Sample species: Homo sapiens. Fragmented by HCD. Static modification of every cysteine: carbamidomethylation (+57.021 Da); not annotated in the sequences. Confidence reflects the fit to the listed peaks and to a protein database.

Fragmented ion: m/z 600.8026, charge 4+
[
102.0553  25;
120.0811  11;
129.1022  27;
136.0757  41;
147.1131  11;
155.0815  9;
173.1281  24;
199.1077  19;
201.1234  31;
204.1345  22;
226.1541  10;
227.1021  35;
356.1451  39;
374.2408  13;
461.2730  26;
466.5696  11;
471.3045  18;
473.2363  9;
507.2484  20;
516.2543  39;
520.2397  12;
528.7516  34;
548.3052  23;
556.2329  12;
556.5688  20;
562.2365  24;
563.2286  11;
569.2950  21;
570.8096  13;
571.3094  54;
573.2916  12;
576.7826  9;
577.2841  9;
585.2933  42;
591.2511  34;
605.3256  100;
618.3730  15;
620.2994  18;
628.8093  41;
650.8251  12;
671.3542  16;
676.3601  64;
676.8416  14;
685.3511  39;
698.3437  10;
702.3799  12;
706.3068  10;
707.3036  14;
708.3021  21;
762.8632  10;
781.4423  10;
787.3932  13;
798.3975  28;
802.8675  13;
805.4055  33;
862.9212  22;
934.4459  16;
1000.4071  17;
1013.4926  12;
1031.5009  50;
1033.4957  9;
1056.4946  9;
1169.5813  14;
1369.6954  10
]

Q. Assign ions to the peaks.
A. 147.1131 (y1); 204.1345 (y2); 374.2408 (y4); 461.2730 (y5); 548.3052 (y6); 605.3256 (y7); 676.3601 (y8); 805.4055 (y9); 934.4459 (y10); 1031.5009 (y11); 516.2543 (y11^2); 201.1234 (b2); 628.8093 (b11^2); 1369.6954 (b12); 685.3511 (b12^2); 798.3975 (b14^2); 862.9212 (b15^2); 129.1022 (y1-H2O); 787.3932 (y9-H2O); 1013.4926 (y11-H2O); 507.2484 (y11-H2O^2); 620.2994 (b11-NH3^2); 676.8416 (b12-NH3^2); 1033.4957 (b20-H2O^2); 173.1281 (a2); 199.1077 (PE-CO internal); 226.1541 (PK internal); 227.1021 (PE internal); 356.1451 (PEE internal); 102.0553 (E immonium)

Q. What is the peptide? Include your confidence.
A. LSPKDSEKENQIPEEAGSSGLGK
Estimated confidence: 0.99
Not ruled out: nothing close

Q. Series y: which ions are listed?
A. y1, y2, y4, y5, y6, y7, y8, y9, y10 and y11.